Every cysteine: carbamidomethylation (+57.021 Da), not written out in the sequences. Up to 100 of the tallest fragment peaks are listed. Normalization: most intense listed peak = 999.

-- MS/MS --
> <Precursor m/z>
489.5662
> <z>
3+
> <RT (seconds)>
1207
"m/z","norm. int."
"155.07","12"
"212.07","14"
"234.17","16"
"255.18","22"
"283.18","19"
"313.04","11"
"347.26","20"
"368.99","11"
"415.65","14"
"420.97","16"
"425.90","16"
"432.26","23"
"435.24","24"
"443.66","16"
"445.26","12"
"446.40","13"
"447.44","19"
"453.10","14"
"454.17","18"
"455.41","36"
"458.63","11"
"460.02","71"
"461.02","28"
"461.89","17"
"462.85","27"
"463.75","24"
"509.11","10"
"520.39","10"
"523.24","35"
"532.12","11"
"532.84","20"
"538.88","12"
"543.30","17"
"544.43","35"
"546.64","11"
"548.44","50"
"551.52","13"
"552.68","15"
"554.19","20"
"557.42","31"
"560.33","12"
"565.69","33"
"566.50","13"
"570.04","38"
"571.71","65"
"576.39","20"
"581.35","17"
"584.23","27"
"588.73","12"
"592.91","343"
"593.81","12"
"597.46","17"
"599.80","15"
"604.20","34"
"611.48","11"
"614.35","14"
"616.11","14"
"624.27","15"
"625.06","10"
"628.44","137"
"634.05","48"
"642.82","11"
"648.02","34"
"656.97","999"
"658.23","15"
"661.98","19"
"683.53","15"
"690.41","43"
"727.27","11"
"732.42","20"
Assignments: 604.20 is y5, 732.42 is y6, 435.24 is y7²⁺, 557.42 is y9²⁺, 592.91 is y10²⁺, 628.44 is y11²⁺, 656.97 is y12²⁺
Best hit: GPGAAS(+27.99)EHQQEISK
Probability correct: 0.85
Calculated monoisotopic mass: 1465.6797 Da | Precursor error: -2.0 ppm | Bonds covered: 7 of 13 | Source protein: Serine/threonine-protein kinase MRCK beta (Cdc42bpb, Q7TT50) | Location: 672-685 | Taxon: Mus musculus | Measured neutral mass: 1465.677 Da

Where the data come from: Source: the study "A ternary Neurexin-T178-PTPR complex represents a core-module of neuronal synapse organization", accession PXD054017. Species listed for the study: Mus musculus and Rattus norvegicus. Experimental condition: material: brain membrane fraction; treatment: affinity purification with anti-XKR6; method: Orbitrap Elite, CID top10. Peptides were generated by digestion with trypsin. Fragment m/z values are accurate only to about 0.5.